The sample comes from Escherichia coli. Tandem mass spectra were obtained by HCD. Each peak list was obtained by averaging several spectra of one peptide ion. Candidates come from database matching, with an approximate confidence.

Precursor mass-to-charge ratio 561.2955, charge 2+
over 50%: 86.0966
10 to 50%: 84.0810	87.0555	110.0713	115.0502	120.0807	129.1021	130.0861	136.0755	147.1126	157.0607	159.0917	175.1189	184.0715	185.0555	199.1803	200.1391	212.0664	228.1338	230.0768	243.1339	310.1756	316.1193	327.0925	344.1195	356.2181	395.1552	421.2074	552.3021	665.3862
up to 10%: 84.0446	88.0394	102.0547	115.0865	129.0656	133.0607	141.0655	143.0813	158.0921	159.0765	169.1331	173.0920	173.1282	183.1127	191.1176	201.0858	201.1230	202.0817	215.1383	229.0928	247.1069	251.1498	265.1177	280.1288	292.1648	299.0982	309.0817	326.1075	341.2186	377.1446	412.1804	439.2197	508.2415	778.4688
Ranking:
#1 NNN[Deamidated]IILEYK (very weak, 35%)
#2 NN[Deamidated]NIILEYK (very weak, 35%)
#3 N[Deamidated]NNIILEYK (very weak, 30%)
Localization is not certain.
Matched peaks (top candidate): 84.04 (E-H2O immonium), 84.08 (K-NH3 immonium), 86.10 (L/I immonium), 87.06 (a1), 102.05 (E immonium), 129.10 (y1-H2O), 130.09 (y1-NH3), 136.08 (Y immonium), 147.11 (y1), 202.08 (int(NN[Deamidated]-CO)), 212.07 (b2-NH3), 215.14 (int(LE-CO)), 229.09 (b2), 230.08 (int(NN[Deamidated])), 243.13 (int(LE)), 292.16 (y2-H2O), 310.18 (y2), 326.11 (b3-H2O), 327.09 (b3-NH3), 344.12 (b3), 356.22 (int(ILE)), 421.21 (y3-H2O), 439.22 (y3), 552.30 (y4), 665.39 (y5), 778.47 (y6)